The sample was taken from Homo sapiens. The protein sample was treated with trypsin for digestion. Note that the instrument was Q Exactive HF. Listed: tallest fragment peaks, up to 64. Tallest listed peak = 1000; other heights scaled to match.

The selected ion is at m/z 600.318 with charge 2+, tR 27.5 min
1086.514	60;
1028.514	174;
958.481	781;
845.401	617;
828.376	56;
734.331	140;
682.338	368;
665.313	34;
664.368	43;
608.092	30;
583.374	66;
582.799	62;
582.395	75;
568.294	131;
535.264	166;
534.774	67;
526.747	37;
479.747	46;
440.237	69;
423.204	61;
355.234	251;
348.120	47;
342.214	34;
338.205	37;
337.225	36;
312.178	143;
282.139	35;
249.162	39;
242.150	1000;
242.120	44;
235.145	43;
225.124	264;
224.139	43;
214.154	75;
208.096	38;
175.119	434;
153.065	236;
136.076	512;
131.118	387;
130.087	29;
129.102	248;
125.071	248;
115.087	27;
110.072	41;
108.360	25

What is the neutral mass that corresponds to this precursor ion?
Neutral mass = 2 × (m/z − 1.00728) = 1198.621 Da.

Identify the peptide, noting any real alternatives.
1) LQLYNQQHR (very high, 99%)

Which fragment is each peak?
242.150 -> b2, 958.481 -> y7, 845.401 -> y6, 136.076 -> immonium Y, 175.119 -> y1, 682.338 -> y5, 225.124 -> b2-NH3, 355.234 -> b3, 535.264 -> y8-NH3++, 312.178 -> y2, 568.294 -> y4, 214.154 -> a2, 440.237 -> y3, 423.204 -> y6++, 828.376 -> y6-NH3, 479.747 -> y7++, 224.139 -> b2-H2O, 110.072 -> immonium H, 338.205 -> b3-NH3, 337.225 -> b3-H2O, 665.313 -> y5-NH3

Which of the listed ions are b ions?
b2 and b3.

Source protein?
Tetraspanin-33 (TSPAN33, Q86UF1), residues 270 to 278.